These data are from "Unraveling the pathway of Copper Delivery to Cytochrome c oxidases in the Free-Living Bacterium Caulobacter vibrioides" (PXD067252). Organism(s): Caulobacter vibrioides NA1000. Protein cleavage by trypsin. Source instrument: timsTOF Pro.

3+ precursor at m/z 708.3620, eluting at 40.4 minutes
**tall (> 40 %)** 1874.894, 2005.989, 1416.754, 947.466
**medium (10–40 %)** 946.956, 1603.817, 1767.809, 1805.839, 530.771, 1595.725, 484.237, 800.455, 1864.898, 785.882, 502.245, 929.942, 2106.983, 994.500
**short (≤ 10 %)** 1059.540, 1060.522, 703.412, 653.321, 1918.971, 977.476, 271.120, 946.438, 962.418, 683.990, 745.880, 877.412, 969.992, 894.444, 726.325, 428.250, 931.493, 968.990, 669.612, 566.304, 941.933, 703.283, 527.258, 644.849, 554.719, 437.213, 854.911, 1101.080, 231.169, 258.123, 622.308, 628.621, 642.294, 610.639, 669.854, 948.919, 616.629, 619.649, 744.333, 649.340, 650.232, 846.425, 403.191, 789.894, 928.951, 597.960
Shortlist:
#1 SVESVKGLMEAC(+57.02)KAIDSSLV: 0.90
Modified residues: carbamidomethylation on C12
Precursor error: -0.4 ppm
Share of listed intensity explained: 51%
Cleavages seen: 9 of 19
Ions assigned: y2 231.169; y18^2+ 968.990; b5 502.245; b8 800.455; b9 931.493; b10 1060.522; b10^2+ 530.771; b14^2+ 745.880; b15 1603.817; b18^2+ 946.956; b19 2005.989; y12-18^2+ 653.321; y18-18 1918.971; b5-18 484.237; b17-18^2+ 894.444; b18-18 1874.894; b19-18^2+ 994.500; internal KAID 428.250; b18^2+ M+1 947.466